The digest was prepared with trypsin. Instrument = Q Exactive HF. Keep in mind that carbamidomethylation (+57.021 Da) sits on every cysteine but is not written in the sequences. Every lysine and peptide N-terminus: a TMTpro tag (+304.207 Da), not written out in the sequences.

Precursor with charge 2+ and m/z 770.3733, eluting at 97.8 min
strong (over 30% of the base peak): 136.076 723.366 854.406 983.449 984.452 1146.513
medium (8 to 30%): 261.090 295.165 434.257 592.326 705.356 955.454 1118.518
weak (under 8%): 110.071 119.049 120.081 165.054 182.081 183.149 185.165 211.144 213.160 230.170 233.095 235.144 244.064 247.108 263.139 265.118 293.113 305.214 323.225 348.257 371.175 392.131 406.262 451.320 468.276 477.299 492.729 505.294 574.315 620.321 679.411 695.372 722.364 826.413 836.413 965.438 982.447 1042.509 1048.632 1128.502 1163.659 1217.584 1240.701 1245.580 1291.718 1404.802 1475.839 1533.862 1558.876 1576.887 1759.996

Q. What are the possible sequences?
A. EASMMEYVLY
Match confidence: firm

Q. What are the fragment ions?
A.
  723.37 b4
  136.08 immonium Y
  984.45 b6 isotope
  983.45 b6
  854.41 b5
  1146.51 b7
  592.33 b3
  261.09 int ME
  705.36 b4-H2O
  955.45 a6
  295.17 y2
  1118.52 a7
  434.26 b1
  574.32 b3-H2O
  505.29 b2
  695.37 a4
  182.08 y1
  185.17 int VL-CO
  1245.58 b8
  826.41 a5
  235.14 int YV-CO
  305.21 intact tag
  265.12 int EY-CO
  213.16 int VL
  293.11 int EY
  263.14 int YV
  392.13 int MME
  965.44 b6-H2O
  233.10 int ME-CO
  477.30 a2
  1128.50 b7-H2O
  1217.58 a8
  406.26 a1

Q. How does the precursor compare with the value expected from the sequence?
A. Taking 770.3733 as the calculated m/z, the error equals -0.1 ppm.